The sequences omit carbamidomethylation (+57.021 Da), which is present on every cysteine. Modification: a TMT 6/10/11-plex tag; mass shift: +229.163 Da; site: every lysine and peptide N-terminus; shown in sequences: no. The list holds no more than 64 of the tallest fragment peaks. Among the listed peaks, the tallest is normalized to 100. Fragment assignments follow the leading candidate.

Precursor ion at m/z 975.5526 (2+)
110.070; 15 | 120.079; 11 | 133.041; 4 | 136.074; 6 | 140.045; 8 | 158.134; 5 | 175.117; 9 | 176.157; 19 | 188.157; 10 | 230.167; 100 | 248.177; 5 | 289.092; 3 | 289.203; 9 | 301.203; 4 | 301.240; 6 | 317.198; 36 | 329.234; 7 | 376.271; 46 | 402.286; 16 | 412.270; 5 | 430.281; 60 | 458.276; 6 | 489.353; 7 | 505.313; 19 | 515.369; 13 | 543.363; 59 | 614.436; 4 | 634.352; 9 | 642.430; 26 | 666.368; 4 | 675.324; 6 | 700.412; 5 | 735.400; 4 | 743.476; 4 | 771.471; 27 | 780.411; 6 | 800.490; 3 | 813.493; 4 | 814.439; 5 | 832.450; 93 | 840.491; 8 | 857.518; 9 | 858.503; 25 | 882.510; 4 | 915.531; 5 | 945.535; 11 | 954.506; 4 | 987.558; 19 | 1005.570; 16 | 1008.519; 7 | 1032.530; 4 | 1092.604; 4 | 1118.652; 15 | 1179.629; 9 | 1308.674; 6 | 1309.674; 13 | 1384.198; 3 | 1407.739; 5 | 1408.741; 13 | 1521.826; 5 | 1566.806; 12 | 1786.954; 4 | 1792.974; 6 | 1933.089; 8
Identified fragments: y1 +K 376.27, y2 +E 505.31, y3 +E 634.35, y4 +T 735.40, y5 +P 832.45, y6 +I 945.54, y7 +F 1092.60, y8 +S 1179.63, y9 +E 1308.67, y10 +V 1407.74, b1 +S 317.20, b2 +L 430.28, b3 +I 543.36, b4 +V 642.43, b5 +E 771.47, b6 +S 858.50, b7 +F 1005.57, b8 +I 1118.65, y5-H2O 814.44, b2-H2O 412.27, b6-H2O 840.49, b7-H2O 987.56, a1 289.20, a2 402.29, a3 515.37, a4 614.44, a5 743.48, immonium F 120.08, cleaved tag 230.17
Hits:
- SLIVESFIPTEEK | 0.90
Molecular formula: C84[13C]8H150N16[15N]2O27 | Matched intensity: 73% | Bond coverage: 12 of 12 | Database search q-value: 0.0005 | From protein: Kinesin-like protein (NEMVEDRAFT_v1g166826, A7S5X0) | Location: 558-570

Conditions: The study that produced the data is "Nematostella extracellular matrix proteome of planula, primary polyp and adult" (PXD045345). Organism(s): Nematostella vectensis. Experimental condition: material: decellularized mesoglea (extracellular matrix). Digestion enzyme: trypsin. Run on Q Exactive.